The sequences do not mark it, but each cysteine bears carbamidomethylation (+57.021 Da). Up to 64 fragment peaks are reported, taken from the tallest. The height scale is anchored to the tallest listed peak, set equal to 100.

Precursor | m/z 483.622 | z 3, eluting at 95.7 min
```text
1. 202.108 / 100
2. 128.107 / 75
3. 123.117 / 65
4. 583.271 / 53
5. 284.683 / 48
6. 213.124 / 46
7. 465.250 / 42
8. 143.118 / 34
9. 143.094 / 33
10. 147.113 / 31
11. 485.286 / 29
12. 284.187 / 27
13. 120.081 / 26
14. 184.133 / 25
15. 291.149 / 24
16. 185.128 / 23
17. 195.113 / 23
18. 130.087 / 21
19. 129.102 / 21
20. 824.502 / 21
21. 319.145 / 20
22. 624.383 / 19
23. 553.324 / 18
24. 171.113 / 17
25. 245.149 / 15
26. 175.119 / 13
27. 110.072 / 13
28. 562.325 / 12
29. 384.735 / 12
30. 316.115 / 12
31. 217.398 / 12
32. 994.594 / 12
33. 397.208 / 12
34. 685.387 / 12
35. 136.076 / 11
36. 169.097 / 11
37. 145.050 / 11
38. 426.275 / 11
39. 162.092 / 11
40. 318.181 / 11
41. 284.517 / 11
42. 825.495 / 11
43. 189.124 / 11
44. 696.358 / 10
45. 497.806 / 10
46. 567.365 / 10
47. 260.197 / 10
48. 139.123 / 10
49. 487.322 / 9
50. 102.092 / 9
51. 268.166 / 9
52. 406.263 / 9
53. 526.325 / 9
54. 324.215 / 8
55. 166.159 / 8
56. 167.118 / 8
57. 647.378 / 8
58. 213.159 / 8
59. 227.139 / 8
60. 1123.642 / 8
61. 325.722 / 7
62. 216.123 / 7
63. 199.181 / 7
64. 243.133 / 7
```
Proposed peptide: (+42.01)-LGIEGLSLHNILK, medium, 80%
Measured neutral mass: 1447.844 Da
Marked peaks:
110.072 → imm. H
128.107 → a1
129.102 → y1-H2O
130.087 → y1-NH3
147.113 → y1
185.128 → a2
195.113 → b2-H2O
213.124 → b2
260.197 → y2
487.322 → y4
497.806 → y9 2+
553.324 → y10-H2O 2+
562.325 → y10 2+
624.383 → y5
647.378 → y12 2+
824.502 → y7
994.594 → y9
1123.642 → y10

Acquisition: The sample derives from Mus musculus. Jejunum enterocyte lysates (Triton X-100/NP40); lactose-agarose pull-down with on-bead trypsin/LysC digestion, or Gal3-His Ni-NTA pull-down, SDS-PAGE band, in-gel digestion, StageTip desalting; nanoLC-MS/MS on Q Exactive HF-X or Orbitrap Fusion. Enzyme: trypsin. The spectra were recorded with HCD fragmentation.